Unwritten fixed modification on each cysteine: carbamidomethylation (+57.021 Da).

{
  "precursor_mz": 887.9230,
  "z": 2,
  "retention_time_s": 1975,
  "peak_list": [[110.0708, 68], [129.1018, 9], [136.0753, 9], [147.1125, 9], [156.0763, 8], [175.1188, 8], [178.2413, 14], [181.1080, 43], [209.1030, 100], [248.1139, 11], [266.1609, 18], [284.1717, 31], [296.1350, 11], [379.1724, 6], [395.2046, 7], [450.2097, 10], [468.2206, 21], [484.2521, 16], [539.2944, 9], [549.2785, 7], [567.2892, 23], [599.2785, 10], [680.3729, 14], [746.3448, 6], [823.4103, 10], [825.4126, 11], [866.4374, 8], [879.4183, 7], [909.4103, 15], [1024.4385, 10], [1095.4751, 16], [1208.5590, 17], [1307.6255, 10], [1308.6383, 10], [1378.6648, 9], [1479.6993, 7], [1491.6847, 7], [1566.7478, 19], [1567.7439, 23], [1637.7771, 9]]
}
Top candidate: HASTAVIADYFDAEHK 99%
Modifications: none; Chemical formula: C79H115N21O26; Monoisotopic mass: 1773.8322 Da; Matched intensity: 91%; Bonds covered: 14 of 15; Source protein: Phosphoglycerate kinase (pgk, A0A2D3L615); Protein's organism: Prevotella intermedia; Neutral mass: 1773.831 Da; Stretches of unproven order: A13-E14
Ion assignments: 110.07 [H immonium] | 129.10 [y(1)-H2O] | 136.08 [Y immonium] | 147.11 [y(1)] | 181.11 [a(2)] | 209.10 [b(2)] | 266.16 [y(2)-H2O] | 284.17 [y(2)] | 296.14 [b(3)] | 379.17 [b(4)-H2O] | 395.20 [y(3)-H2O] | 450.21 [b(5)-H2O] | 468.22 [b(5)] | 484.25 [y(4)] | 539.29 [a(6)] | 549.28 [b(6)-H2O] | 567.29 [b(6)] | 599.28 [y(5)] | 680.37 [b(7)] | 746.34 [y(6)] | 866.44 [b(9)] | 879.42 [precursor-NH3 2+] | 909.41 [y(7)] | 1024.44 [y(8)] | 1095.48 [y(9)] | 1208.56 [y(10)] | 1307.63 [y(11)] | 1308.64 [y(11) isotope] | 1378.66 [y(12)] | 1479.70 [y(13)] | 1491.68 [b(14)] | 1566.75 [y(14)] | 1567.74 [y(14) isotope] | 1637.78 [y(15)]

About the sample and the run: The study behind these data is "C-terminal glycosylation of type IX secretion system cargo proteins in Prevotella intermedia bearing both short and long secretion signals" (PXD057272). Sampled organism(s): Prevotella intermedia ATCC 25611 = DSM 20706. The sample: strain: ATCC 25611; medium: brain-heart infusion and tryptic soy broth with hemin, vitamin K and cysteine; time: 24 h growth. Proteolysis was carried out with trypsin. Analysis was carried out on Orbitrap Fusion Lumos.